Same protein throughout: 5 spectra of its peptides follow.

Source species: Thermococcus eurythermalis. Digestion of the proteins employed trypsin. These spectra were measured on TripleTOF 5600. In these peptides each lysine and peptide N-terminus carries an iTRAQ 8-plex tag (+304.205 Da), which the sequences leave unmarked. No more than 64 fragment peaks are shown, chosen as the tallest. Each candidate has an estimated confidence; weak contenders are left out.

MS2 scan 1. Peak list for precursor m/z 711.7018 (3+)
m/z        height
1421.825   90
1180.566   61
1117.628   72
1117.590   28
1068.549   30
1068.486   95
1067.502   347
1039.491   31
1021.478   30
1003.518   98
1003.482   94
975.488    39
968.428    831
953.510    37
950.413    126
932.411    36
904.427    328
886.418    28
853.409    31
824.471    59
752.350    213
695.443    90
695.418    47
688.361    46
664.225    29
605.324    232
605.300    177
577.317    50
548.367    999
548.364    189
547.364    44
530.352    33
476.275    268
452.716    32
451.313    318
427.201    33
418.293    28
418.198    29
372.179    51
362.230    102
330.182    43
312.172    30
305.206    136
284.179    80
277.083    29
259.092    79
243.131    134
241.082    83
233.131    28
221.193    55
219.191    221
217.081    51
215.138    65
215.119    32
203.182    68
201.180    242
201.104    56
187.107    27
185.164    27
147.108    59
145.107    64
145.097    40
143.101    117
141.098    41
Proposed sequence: GNEM(ox)TDVLEEFPK [almost certain, 99%]
Labelled peaks: 215.14 [LE-CO internal] | 217.08 [TD internal] | 241.08 [EE-H2O internal] | 243.13 [LE internal] | 259.09 [EE internal] | 277.08 [EM(ox) internal] | 362.23 [b1] | 451.31 [y1] | 476.28 [b2] | 548.37 [y2] | 577.32 [a3] | 605.32 [b3] | 695.44 [y3] | 752.35 [b4] | 824.47 [y4] | 853.41 [b5] | 886.42 [y12(2+)] | 904.43 [b6-CH4SO] | 950.41 [b6-H2O] | 953.51 [y5] | 968.43 [b6] | 1039.49 [a7] | 1067.50 [b7] | 1180.57 [b8]

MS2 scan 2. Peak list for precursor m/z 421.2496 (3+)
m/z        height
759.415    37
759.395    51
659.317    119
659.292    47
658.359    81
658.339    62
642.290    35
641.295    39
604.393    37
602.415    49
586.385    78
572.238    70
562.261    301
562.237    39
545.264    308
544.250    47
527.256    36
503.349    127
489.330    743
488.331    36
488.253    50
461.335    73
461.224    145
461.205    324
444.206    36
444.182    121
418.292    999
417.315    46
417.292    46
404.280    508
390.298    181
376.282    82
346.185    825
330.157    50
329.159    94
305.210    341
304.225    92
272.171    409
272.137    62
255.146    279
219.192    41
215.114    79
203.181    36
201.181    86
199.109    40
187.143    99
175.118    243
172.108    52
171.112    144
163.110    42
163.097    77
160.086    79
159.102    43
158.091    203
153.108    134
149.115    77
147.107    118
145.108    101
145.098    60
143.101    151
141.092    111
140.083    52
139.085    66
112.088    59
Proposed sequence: VVTLGSEPR [almost certain, 99%]
Labelled peaks: 112.09 [immonium R-NH3] | 158.09 [y1-NH3] | 175.12 [y1] | 255.15 [y2-NH3] | 272.17 [y2] | 305.21 [cleaved tag] | 376.28 [a1] | 404.28 [b1] | 488.25 [y4] | 503.35 [b2] | 527.26 [y5-H2O] | 545.26 [y5] | 586.39 [b3-H2O] | 604.39 [b3] | 658.36 [y6] | 759.40 [y7]

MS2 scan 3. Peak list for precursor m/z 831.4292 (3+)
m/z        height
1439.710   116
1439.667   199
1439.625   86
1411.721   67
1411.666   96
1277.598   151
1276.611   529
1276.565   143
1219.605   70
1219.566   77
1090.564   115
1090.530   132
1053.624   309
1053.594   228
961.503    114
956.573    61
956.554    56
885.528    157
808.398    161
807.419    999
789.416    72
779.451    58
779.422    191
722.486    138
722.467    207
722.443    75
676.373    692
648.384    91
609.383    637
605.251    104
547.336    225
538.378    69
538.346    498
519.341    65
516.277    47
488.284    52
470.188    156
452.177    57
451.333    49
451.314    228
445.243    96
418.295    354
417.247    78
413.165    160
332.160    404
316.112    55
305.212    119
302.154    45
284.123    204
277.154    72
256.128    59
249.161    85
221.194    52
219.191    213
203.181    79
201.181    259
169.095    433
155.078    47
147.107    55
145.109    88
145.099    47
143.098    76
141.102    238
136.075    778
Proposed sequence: LEEMPGEEGYPAYLASK [almost certain, 99%]
Labelled peaks: 136.08 [immonium Y] | 141.10 [PA-CO internal] | 169.10 [PA internal] | 249.16 [YL-CO internal] | 277.15 [YL internal] | 284.12 [PGE internal] | 305.21 [cleaved tag] | 316.11 [GEE internal] | 332.16 [YPA internal] | 413.17 [PGEE internal] | 418.30 [b1] | 445.24 [PAYL internal] | 451.31 [y1] | 470.19 [PGEEG internal] | 516.28 [PAYLA internal] | 519.34 [a2] | 538.35 [y2] | 547.34 [b2] | 609.38 [y3] | 648.38 [a3] | 676.37 [b3] | 722.47 [y4] | 779.42 [a4] | 789.42 [b4-H2O] | 807.42 [b4] | 885.53 [y5] | 956.57 [y6] | 961.50 [b6] | 1053.62 [y7] | 1090.53 [b7] | 1219.57 [b8] | 1276.61 [b9] | 1411.67 [a10] | 1439.67 [b10]

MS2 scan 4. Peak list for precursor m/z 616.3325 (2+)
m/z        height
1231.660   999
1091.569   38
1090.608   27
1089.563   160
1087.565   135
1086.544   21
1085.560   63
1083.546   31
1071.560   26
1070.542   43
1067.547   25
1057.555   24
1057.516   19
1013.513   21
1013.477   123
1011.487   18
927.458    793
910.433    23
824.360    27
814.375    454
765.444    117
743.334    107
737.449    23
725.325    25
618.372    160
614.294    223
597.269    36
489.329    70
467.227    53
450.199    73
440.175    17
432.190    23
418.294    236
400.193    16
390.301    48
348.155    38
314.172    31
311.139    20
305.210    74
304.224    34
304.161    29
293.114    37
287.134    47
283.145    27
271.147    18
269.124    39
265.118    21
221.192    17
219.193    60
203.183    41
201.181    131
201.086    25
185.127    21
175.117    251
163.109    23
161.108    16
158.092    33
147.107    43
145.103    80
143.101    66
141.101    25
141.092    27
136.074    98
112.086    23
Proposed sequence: IAEFYER [almost certain, 99%]
Labelled peaks: 112.09 [immonium R-NH3] | 136.07 [immonium Y] | 158.09 [y1-NH3] | 175.12 [y1] | 287.13 [y2-NH3] | 304.16 [y2] | 305.21 [cleaved tag] | 348.16 [AEF internal] | 390.30 [a1] | 418.29 [b1] | 450.20 [y3-NH3] | 467.23 [y3] | 489.33 [b2] | 597.27 [y4-NH3] | 614.29 [y4] | 618.37 [b3] | 725.33 [y5-H2O] | 737.45 [a4] | 743.33 [y5] | 765.44 [b4] | 814.38 [y6] | 1057.56 [b6] | 1231.66 [p]

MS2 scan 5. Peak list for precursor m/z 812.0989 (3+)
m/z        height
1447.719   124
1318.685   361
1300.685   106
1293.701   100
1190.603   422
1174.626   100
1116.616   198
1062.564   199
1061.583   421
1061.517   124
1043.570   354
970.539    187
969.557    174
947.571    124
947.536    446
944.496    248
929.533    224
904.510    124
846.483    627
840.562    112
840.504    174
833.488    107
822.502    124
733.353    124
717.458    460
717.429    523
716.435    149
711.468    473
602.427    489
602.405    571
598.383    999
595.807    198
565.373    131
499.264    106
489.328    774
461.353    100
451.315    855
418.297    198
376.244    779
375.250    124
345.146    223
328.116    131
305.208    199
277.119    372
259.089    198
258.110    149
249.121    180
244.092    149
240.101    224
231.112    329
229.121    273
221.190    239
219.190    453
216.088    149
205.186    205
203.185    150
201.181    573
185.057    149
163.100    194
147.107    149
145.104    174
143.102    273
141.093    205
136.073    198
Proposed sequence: ALIDETNEQFEELFK [almost certain, 99%]
Labelled peaks: 244.09 [NE internal] | 249.12 [FE-CO internal] | 259.09 [EE internal] | 277.12 [FE internal] | 305.21 [cleaved tag] | 376.24 [b1] | 451.32 [y1] | 489.33 [b2] | 598.38 [y2] | 602.43 [b3] | 711.47 [y3] | 717.46 [b4] | 822.50 [y4-H2O] | 840.50 [y4] | 846.48 [b5] | 929.53 [b6-H2O] | 947.54 [b6] | 969.56 [y5] | 1043.57 [b7-H2O] | 1061.58 [b7] | 1116.62 [y6] | 1190.60 [b8] | 1300.69 [b9-H2O] | 1318.69 [b9] | 1447.72 [b10-H2O]

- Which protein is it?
  A-type ATP synthase subunit A (atpA, A0A097QSG0).

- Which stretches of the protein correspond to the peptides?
  GNEMTDVLEEFPK (262-274), LEEMPGEEGYPAYLASK (344-360), IAEFYER (361-367), VVTLGSEPR (371-379), ALIDETNEQFEELFK (567-581).

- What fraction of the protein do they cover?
  They account for 61 of the protein's 585 residues (10%).